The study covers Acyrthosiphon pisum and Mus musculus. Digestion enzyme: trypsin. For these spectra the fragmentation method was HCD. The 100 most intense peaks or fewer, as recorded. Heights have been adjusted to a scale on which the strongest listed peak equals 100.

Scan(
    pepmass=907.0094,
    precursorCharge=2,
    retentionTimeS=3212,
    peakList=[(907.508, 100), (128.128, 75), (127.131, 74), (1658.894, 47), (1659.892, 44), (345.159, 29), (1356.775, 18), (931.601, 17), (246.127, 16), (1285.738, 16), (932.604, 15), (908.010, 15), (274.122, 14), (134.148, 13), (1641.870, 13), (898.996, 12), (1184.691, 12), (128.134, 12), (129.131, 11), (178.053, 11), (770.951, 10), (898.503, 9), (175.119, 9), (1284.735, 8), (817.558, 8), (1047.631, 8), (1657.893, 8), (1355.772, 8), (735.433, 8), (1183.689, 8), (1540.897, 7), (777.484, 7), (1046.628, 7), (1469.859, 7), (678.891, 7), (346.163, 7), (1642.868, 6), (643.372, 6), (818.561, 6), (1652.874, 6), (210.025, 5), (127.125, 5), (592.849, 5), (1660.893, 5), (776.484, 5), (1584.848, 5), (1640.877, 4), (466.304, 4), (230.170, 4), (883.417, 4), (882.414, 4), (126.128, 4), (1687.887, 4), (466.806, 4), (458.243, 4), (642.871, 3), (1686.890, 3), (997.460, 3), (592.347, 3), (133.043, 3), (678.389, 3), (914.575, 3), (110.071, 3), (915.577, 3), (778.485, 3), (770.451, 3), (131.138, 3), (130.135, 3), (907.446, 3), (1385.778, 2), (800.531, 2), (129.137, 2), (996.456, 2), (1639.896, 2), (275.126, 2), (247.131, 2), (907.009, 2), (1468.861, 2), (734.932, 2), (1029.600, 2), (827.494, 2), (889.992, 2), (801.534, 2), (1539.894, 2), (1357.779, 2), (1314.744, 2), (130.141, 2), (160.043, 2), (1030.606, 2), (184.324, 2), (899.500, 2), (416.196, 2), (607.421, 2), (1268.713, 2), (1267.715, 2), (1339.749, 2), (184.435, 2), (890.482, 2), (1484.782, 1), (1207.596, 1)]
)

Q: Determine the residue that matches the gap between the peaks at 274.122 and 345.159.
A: Between the peaks lies a gap of 71.037, matching alanine (A), for which the residue mass is 71.037.

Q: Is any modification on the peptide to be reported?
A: Yes. Present: carbamidomethylation on C1 and a TMTpro tag on K12.

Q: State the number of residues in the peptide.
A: A total of 13 residues.

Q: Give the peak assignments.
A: y1 +R = 175.119, y2 +K(+304.21) = 607.421, y4 +PL = 817.558, y5 +N = 931.601, y6 +D = 1046.628, y7 +H = 1183.689, y7 2+ = 592.347, y8 +T = 1284.735, y8 2+ = 642.871, y9 +A = 1355.772, y9 2+ = 678.389, y10 +L = 1468.861, y10 2+ = 734.932, y11 +A = 1539.894, y11 2+ = 770.451, b2 +C(+57.02)L = 274.122, b3 +A = 345.159, b4 +L = 458.243, b8 = 882.414, b9 +N = 996.456, y4-NH3 = 800.531, y5-NH3 = 914.575, y6-NH3 = 1029.600, y8-NH3 = 1267.715, a2 = 246.127, parent-NH3 2+ = 898.503, parent 2+ = 907.009, imm. H = 110.071, imm. C(cam) = 133.043, tag reporter = 126.128, tag reporter = 127.125, tag reporter = 127.131, tag reporter = 128.128, tag reporter = 128.134, tag reporter = 129.131, tag reporter = 129.137, tag reporter = 130.135, tag reporter = 130.141, tag reporter = 131.138, tag reporter = 134.148, a2 M+1 = 247.131, b2 M+1 = 275.126, b3 M+1 = 346.163, y4-NH3 M+1 = 801.534, y4 M+1 = 818.561, b8 M+1 = 883.417, y5-NH3 M+1 = 915.577, y5 M+1 = 932.604, y6-NH3 M+1 = 1030.606, y6 M+1 = 1047.631, y8-NH3 M+1 = 1268.713

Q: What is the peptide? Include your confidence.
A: C(+57.02)LALATHDNPLK(+304.21)R (confidence 0.99)